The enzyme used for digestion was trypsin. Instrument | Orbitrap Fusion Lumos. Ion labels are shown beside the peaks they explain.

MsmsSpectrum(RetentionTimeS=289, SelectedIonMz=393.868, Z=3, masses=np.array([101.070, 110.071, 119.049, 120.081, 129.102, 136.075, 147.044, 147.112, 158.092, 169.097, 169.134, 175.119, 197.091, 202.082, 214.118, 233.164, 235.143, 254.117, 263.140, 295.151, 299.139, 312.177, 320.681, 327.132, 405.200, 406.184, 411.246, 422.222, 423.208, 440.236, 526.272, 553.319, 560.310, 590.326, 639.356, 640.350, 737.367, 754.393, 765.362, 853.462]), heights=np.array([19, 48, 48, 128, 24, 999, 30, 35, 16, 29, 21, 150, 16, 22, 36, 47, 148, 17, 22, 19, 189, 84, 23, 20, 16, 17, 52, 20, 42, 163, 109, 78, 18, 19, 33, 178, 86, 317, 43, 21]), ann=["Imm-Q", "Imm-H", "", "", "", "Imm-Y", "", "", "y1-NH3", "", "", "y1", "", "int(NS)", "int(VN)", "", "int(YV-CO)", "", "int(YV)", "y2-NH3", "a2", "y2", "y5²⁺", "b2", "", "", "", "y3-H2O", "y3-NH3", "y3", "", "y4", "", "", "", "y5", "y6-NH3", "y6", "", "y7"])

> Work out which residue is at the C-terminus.
R, arginine.

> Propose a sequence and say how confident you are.
YYVNSLQHR [99%]

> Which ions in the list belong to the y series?
y1, y2, y3, y4, y5, y6 and y7.

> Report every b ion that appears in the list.
b2.

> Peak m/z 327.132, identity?
The identity of the m/z 327.132 peak is b2: the first 2 residues (YY), charge 1+.